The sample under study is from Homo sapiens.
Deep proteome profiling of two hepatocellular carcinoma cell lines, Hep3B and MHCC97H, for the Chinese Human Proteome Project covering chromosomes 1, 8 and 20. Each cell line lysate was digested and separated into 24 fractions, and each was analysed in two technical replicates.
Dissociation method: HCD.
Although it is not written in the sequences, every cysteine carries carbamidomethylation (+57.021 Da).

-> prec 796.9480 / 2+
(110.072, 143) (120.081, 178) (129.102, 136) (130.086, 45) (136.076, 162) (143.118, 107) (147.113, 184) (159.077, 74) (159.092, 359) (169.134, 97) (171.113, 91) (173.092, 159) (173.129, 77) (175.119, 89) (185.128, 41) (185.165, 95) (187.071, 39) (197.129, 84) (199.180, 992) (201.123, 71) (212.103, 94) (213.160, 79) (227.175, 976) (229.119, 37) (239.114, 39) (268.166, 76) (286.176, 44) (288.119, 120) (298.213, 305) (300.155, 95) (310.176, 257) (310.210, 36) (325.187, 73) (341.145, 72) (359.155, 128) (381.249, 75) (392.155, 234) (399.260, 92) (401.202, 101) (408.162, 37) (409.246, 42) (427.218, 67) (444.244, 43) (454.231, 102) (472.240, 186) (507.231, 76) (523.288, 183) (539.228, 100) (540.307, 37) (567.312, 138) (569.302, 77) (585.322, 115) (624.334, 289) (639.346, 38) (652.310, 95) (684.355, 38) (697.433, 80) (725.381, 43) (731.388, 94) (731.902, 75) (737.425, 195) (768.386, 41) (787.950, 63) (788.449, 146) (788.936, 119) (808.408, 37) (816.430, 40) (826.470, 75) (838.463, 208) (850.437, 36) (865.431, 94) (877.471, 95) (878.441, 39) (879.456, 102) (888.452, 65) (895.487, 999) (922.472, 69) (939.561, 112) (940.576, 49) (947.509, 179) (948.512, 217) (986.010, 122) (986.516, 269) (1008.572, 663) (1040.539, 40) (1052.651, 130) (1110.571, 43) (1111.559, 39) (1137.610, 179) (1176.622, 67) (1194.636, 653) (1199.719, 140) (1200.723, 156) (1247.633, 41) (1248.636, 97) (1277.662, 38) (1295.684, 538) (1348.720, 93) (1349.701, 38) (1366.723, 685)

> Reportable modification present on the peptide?
The answer is no.

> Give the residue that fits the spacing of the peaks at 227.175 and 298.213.
Measured gap 71.038 versus residue mass 71.037: a match to alanine (A).

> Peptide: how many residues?
15 amino acid residues.

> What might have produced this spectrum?
ILATGELGTLTNVYK
Estimated confidence: 99%

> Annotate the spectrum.
147.113: y1 | 310.176: y2 | 409.246: y3 | 523.288: y4 | 624.334: y5 | 737.425: y6 | 838.463: y7 | 895.487: y8 | 1008.572: y9 | 1137.610: y10 | 1194.636: y11 | 1295.684: y12 | 1366.723: y13 | 227.175: b2 | 298.213: b3 | 399.260: b4 | 585.322: b6 | 129.102: y1-H2O | 130.086: y1-NH3 | 877.471: y8-H2O | 1176.622: y11-H2O | 1277.662: y12-H2O | 639.346: y12-H2O^2+ | 1348.720: y13-H2O | 1349.701: y13-NH3 | 381.249: b4-H2O | 567.312: b6-H2O | 199.180: a2 | 787.950: precursor-H2O^2+ | 143.118: internal LG-CO | 159.077: internal TG | 171.113: internal LG | 173.092: internal AT | 185.128: internal LA | 187.071: internal GE | 268.166: internal LAT-H2O | 286.176: internal LAT | 288.119: internal TGE | 300.155: internal GEL | 359.155: internal ATGE | 401.202: internal TGEL | 136.076: immonium Y

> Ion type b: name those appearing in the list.
b2, b3, b4 and b6.